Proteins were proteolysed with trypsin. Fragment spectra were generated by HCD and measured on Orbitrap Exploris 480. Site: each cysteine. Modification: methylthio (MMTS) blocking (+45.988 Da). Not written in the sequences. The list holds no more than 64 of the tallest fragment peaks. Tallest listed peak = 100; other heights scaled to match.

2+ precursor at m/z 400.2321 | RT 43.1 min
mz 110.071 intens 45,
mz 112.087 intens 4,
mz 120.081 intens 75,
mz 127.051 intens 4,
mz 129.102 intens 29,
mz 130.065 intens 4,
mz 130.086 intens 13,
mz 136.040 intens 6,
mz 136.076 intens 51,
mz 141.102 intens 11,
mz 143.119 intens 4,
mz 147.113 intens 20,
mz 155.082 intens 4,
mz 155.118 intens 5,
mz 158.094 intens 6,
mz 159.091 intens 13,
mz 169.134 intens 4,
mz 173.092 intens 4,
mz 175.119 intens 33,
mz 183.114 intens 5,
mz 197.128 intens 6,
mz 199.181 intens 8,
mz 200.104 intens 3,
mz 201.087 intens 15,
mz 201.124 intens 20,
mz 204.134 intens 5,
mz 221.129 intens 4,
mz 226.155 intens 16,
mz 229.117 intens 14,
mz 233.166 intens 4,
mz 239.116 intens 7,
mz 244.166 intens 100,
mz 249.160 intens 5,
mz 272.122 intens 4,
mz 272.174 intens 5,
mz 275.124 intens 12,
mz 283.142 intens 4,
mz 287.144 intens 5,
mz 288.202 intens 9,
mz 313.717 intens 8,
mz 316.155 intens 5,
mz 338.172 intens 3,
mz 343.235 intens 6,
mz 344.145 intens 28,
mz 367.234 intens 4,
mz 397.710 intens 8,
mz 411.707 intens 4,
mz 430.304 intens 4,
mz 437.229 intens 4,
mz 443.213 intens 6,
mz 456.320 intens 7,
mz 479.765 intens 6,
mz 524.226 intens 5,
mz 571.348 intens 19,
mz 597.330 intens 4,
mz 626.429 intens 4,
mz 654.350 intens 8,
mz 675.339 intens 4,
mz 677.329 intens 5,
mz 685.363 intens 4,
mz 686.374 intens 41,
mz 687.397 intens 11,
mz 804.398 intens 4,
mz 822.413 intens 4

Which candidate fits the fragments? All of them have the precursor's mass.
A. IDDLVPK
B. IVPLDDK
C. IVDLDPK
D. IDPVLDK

IDDLVPK, choice A.

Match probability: 99%
Labelled peaks:
129.102 → y(1)-H2O
130.086 → y(1)-NH3
147.113 → y(1)
201.124 → a(2)
226.155 → y(2)-H2O
229.117 → b(2)
244.166 → y(2)
316.155 → a(3)
343.235 → y(3)
344.145 → b(3)
443.213 → internal-DDLV
456.320 → y(4)
571.348 → y(5)
686.374 → y(6)